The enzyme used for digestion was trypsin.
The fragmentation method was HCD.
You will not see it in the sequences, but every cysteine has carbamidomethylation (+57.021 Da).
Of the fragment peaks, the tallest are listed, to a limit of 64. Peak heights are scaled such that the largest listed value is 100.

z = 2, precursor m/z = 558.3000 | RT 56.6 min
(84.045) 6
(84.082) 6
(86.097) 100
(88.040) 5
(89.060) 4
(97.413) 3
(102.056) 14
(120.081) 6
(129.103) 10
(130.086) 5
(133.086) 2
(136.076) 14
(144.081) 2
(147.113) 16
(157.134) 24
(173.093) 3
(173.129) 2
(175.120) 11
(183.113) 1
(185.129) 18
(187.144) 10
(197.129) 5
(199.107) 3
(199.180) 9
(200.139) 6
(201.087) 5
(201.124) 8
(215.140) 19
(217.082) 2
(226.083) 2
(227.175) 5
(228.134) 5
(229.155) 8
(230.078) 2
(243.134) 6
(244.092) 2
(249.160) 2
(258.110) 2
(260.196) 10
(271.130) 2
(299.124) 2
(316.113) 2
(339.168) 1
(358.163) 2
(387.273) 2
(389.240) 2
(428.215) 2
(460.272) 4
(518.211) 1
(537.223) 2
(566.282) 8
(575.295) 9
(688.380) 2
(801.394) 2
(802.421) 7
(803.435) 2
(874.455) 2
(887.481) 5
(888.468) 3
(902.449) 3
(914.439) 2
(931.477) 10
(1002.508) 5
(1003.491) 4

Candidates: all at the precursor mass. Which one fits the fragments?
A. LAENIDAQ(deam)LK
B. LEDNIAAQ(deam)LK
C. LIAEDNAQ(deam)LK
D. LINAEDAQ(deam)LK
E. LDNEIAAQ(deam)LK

A, that is, LAENIDAQ(deam)LK. b and y ions that find a matching peak: 11 for A, 7 for B, 6 for C, 7 for D and 6 for E.

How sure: very high, 99%
Fragment ions: 147.11 = y(1) | 260.20 = y(2) | 389.24 = y(3) | 460.27 = y(4) | 575.30 = y(5) | 688.38 = y(6) | 802.42 = y(7) | 931.48 = y(8) | 1002.51 = y(9) | 185.13 = b(2) | 428.22 = b(4) | 129.10 = y(1)-18 | 130.09 = y(1)-17 | 914.44 = y(8)-17 | 157.13 = a(2) | 173.09 = AE-28 internal | 200.14 = NI-28 internal | 201.09 = AE internal | 215.14 = Q(deam)L-28 internal | 226.08 = EN-18 internal | 228.13 = NI internal | 243.13 = Q(deam)L internal | 244.09 = EN internal | 316.11 = DAQ(deam) internal | 84.05 = imm. E-18 | 84.08 = imm. K-17 | 86.10 = imm. L/I | 88.04 = imm. D | 102.06 = imm. E